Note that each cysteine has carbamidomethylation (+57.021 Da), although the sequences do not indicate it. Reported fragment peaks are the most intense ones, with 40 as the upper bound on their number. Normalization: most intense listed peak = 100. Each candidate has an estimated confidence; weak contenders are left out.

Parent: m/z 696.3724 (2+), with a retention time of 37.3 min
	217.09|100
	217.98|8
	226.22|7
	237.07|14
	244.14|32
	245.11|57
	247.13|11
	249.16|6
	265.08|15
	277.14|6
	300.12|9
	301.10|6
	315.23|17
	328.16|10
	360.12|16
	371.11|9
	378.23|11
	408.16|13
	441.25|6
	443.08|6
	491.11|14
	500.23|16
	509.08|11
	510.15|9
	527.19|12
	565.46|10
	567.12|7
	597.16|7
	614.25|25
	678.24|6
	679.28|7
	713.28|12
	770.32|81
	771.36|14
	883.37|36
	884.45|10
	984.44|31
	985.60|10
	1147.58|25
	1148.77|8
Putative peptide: MLYTLGVNGQAPK 0.99
Mods: none | Formula: C62H102N16O18S | Calculated monoisotopic mass: 1390.7279 Da | Cleavages seen: 10 of 12 | Species: Bacillus subtilis | Measured neutral mass: 1390.730 Da | Order not shown by the fragments: M1-L2, P12-K13
Peak labels:
a2+	217.09
y2-H2O+	226.22
y2+	244.14
b2+	245.11
y3+	315.23
b3+	408.16
y4+	443.08
b4-H2O+	491.11
y5+	500.23
b4+	509.08
y11-H2O++	565.46
y6-NH3+	597.16
y6+	614.25
b6+	679.28
y7+	713.28
y8+	770.32
y8+ 13C	771.36
y9+	883.37
y9+ 13C	884.45
y10+	984.44
y10+ 13C	985.60
y11+	1147.58
y11+ 13C	1148.77

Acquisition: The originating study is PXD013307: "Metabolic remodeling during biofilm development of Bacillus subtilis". Sample origin: Bacillus subtilis subsp. subtilis NCIB 3610 = ATCC 6051 = DSM 10. Sample details: strain: NCIB 3610; material: pellicle biofilm cells; time: 28 h. Cleaved with trypsin. The data were collected using HCD fragmentation. The fragment scans are low resolution (about ±0.5 m/z).